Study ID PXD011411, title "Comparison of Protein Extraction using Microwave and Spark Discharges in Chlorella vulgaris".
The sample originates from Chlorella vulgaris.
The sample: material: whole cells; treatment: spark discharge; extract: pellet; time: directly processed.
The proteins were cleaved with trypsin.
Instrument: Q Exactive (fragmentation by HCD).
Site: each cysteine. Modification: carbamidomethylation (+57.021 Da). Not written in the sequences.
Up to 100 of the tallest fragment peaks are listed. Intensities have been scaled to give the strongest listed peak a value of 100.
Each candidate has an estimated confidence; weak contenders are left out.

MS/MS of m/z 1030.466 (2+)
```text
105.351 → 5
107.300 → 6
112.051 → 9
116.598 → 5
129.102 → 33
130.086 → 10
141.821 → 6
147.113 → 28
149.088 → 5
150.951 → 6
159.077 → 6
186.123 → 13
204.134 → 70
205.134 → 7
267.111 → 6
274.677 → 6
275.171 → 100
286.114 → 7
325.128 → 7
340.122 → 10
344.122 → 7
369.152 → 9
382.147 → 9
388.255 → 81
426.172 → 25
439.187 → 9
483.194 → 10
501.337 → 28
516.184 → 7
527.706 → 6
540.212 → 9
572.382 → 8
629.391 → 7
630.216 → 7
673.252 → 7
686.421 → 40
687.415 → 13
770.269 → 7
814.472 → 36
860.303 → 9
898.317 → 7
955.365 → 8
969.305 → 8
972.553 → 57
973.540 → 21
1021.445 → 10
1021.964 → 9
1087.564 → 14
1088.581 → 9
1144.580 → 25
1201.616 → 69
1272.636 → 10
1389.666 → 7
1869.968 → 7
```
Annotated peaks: 147.113 y1 +K, 204.134 y2 +G, 275.171 y3 +A, 388.255 y4 +L, 501.337 y5 +I, 572.382 y6 +A, 629.391 y7 +G, 686.421 y8 +G, 814.472 y10 +GA, 972.553 y12 +GT, 1087.564 y13 +N(+0.98), 1144.580 y14 +G, 1201.616 y15 +G, 1272.636 y16 +A, 159.077 b2 +TG, 673.252 b10, 129.102 y1-H2O, 130.086 y1-NH3, 186.123 y2-H2O, 369.152 b6-H2O, 426.172 b7-H2O, 483.194 b8-H2O, 540.212 b9-H2O, 770.269 b11-H2O, 898.317 b13-H2O, 955.365 b14-H2O, 1021.445 precursor-H2O^2, 1021.964 precursor-NH3^2
First choice: TGGGGGGGGDDAGGN(+0.98)GTGAGGAILAGK
Confidence: 95%
Formula: C80H130N28O36 | Calculated mass: 2058.9203 Da | Matched intensity: 78% | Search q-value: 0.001 | From protein: Uncharacterized protein (D9Q98_003970, A0A9D4YY41) | Position in protein: 68-94 | Protein's organism: Chlorella vulgaris | Observed mass: 2058.917 Da